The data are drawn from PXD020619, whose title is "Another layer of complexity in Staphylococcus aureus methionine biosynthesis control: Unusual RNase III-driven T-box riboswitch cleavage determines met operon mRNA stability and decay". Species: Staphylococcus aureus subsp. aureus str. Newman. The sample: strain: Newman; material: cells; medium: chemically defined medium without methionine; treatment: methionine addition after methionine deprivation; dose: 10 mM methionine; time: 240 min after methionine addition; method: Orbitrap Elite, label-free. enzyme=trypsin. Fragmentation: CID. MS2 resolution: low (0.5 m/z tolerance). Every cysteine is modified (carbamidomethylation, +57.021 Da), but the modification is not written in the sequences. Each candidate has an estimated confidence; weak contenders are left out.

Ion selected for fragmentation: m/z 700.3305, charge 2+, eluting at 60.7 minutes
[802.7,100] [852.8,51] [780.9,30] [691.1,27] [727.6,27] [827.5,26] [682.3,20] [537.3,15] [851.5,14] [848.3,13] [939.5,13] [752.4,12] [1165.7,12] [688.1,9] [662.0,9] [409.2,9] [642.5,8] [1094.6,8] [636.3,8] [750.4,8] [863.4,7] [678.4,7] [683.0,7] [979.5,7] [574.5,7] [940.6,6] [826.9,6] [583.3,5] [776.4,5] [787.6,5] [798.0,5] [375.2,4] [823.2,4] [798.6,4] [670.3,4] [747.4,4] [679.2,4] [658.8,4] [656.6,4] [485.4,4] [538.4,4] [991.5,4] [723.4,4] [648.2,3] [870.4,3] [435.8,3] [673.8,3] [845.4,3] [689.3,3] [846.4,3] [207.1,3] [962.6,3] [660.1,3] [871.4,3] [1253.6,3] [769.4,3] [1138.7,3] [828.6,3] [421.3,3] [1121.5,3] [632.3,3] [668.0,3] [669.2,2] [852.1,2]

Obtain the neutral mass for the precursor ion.
1398.646 Da, calculated as (m/z − 1.00728) × 2.

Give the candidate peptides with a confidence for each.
{"SFADQTNVQFDK": "99%"}

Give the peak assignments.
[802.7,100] [unknown] [852.8,51] [unknown] [780.9,30] [unknown] [691.1,27] [precursor-H2O++] [727.6,27] [unknown] [827.5,26] [unknown] [682.3,20] [unknown] [537.3,15] [y4] [851.5,14] [y7] [848.3,13] [unknown] [939.5,13] [unknown] [752.4,12] [unknown] [1165.7,12] [y10] [688.1,9] [unknown] [662.0,9] [unknown] [409.2,9] [y3] [642.5,8] [unknown] [1094.6,8] [y9] [636.3,8] [y5] [750.4,8] [y6] [863.4,7] [b8] [678.4,7] [unknown] [683.0,7] [unknown] [979.5,7] [y8] [574.5,7] [unknown] [940.6,6] [unknown] [826.9,6] [unknown] [583.3,5] [y10++] [776.4,5] [unknown] [787.6,5] [unknown] [798.0,5] [unknown] [375.2,4] [unknown] [823.2,4] [unknown] [798.6,4] [unknown] [670.3,4] [unknown] [747.4,4] [b7-NH3] [679.2,4] [unknown] [658.8,4] [unknown] [656.6,4] [unknown] [485.4,4] [unknown] [538.4,4] [y4 iso1] [991.5,4] [b9] [723.4,4] [unknown] [648.2,3] [unknown] [870.4,3] [unknown] [435.8,3] [unknown] [673.8,3] [unknown] [845.4,3] [b8-H2O] [689.3,3] [unknown] [846.4,3] [unknown] [207.1,3] [a2] [962.6,3] [unknown] [660.1,3] [unknown] [871.4,3] [unknown] [1253.6,3] [b11] [769.4,3] [unknown] [1138.7,3] [b10] [828.6,3] [unknown] [421.3,3] [b4] [1121.5,3] [b10-NH3] [632.3,3] [b6-H2O] [668.0,3] [unknown] [669.2,2] [unknown] [852.1,2] [unknown]

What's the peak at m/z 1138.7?
The signal at m/z 1138.7 corresponds to b10, namely the first 10 residues (SFADQTNVQF), charge 1+.

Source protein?
Chromosome partition protein Smc (smc, A0A0H3K892), residues 14 to 25.

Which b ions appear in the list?
b4, b8, b9, b10 and b11.